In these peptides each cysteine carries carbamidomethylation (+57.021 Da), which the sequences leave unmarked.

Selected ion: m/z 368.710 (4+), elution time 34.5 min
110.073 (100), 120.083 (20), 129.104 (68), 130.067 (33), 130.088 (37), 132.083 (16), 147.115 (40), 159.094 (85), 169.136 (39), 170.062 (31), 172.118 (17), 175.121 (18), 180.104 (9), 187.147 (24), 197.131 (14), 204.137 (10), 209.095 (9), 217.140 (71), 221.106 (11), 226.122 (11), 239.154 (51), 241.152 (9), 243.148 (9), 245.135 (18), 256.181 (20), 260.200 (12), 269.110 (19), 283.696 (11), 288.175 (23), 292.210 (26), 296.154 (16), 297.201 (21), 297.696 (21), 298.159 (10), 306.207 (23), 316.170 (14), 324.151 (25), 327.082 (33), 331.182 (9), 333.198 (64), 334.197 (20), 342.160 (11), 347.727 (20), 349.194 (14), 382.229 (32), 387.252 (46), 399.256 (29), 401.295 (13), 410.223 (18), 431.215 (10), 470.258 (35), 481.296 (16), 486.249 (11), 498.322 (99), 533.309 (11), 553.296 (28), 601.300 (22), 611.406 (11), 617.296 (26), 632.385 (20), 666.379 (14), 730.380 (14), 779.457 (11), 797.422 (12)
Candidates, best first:
#1 VRNKLMIM[Oxidation]HWK (0.90)
#2 VRNKLM[Oxidation]IMHWK (0.05)
Modified residues: oxidation on M8 | Molecular formula: C66H110N20O14S2 | Calculated monoisotopic mass: 1470.7952 Da | Intensity explained: 60% | Protein: Transcription elongation factor A protein-like 1 (TCEAL1, Q15170) | Protein positions: 140-150 | Order not shown by the fragments: V1-R2, N3-K4
Peaks accounted for (best match):
- 110.073: immonium H
- 120.083: b2-NH3(2+)
- 129.104: y1-H2O
- 130.088: y1-NH3
- 147.115: y1
- 159.094: immonium W
- 217.140: internal LM-CO
- 239.154: b2-NH3
- 241.152: b4-NH3(2+)
- 243.148: internal NK
- 245.135: internal LM
- 256.181: b2
- 296.154: internal HW-CO
- 297.201: b5-H2O(2+)
- 297.696: b5-NH3(2+)
- 306.207: b5(2+)
- 316.170: y2-NH3
- 324.151: internal HW
- 333.198: y2
- 431.215: y6(2+)
- 470.258: y3
- 481.296: b4-NH3
- 498.322: b4
- 553.296: y4-CH4SO
- 611.406: b5
- 617.296: y4
- 666.379: y5-CH4SO
- 730.380: y5
- 797.422: y6-CH4SO

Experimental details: Species: Homo sapiens. enzyme=trypsin. Note that fragmentation was by HCD.